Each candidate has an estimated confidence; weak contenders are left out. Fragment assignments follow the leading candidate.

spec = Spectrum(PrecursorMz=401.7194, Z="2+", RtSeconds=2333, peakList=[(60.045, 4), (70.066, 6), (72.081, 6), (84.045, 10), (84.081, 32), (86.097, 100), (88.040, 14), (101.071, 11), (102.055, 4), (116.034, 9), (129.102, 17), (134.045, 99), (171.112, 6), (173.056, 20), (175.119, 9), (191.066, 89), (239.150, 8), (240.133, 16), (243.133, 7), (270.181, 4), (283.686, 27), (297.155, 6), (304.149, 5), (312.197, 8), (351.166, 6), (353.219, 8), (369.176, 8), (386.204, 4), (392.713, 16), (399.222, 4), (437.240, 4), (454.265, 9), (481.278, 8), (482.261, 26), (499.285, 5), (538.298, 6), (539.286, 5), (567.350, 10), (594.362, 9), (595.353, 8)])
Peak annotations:
84.05 → imm. E-18
84.08 → imm. K-17
86.10 → imm. L/I
88.04 → imm. D
101.07 → a1
102.06 → imm. E
116.03 → y1-18
134.05 → y1
171.11 → LG internal
173.06 → y2-18
191.07 → y2
239.15 → b2-18
240.13 → b2-17
243.13 → EL internal
304.15 → y3
369.18 → b3-17
386.20 → b3
392.71 → precursor-18^2
399.22 → y4-18
481.28 → b4-18
482.26 → b4-17
499.29 → b4
594.36 → b5-18
Peptide: QKELLGD
ID confidence: 99%
Other contenders: none in contention
PTMs: none; Chemical formula: C34H59N9O13; Mass error: +1.3 ppm; Share of listed intensity explained: 78%; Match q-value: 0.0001; Taxon: Drosophila melanogaster; Observed mass: 801.424 Da; Order not fixed by the main ion series: Q1-E3

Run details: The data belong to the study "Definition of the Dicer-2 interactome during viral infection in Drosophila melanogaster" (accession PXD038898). The sample is from Drosophila melanogaster. Sample details: material: whole adult flies; extract: anti-GFP immunoprecipitate. Digested with trypsin. Instrument of acquisition: Q Exactive.